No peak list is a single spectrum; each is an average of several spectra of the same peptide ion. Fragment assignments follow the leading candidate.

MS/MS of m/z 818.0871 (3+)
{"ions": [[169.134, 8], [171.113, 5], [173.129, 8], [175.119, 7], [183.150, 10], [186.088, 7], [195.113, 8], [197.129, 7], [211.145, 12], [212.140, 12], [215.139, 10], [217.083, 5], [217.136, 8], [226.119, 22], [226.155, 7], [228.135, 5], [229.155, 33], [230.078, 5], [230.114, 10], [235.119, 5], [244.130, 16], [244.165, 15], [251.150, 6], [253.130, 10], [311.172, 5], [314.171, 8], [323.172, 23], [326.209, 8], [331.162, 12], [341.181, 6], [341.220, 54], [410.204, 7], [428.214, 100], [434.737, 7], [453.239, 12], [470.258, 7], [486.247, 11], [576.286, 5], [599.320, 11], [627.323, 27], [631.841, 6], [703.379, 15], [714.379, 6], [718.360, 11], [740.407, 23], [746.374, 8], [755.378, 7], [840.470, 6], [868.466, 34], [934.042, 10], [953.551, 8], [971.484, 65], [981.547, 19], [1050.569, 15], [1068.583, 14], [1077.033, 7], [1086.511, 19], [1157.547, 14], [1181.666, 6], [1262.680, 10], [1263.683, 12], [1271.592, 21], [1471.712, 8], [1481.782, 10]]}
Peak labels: 244.165 y2, 341.220 y3, 171.113 y3^2, 470.258 y4, 746.374 y6, 971.484 y8, 486.247 y8^2, 1086.511 y9, 1157.547 y10, 1271.592 y11, 1471.712 y13, 627.323 b6, 740.407 b7, 868.466 b8, 434.737 b8^2, 981.547 b9, 1068.583 b10, 1181.666 b11, 1481.782 b14, 226.155 y2-H2O, 453.239 y4-NH3, 1050.569 b10-H2O, 599.320 a6, 840.470 a8, 953.551 a9, 186.088 internal NA, 195.113 internal PP, 226.119 internal PQ, 228.135 internal LN
Call: GRNEGILQLSLNADPQFEEPPK, confident, 99%
Mods: none | Monoisotopic mass: 2451.2394 Da | Share of listed intensity explained: 52% | Backbone bonds with an ion: 13 of 21

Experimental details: Biological source: Escherichia coli. The method of fragmentation was HCD.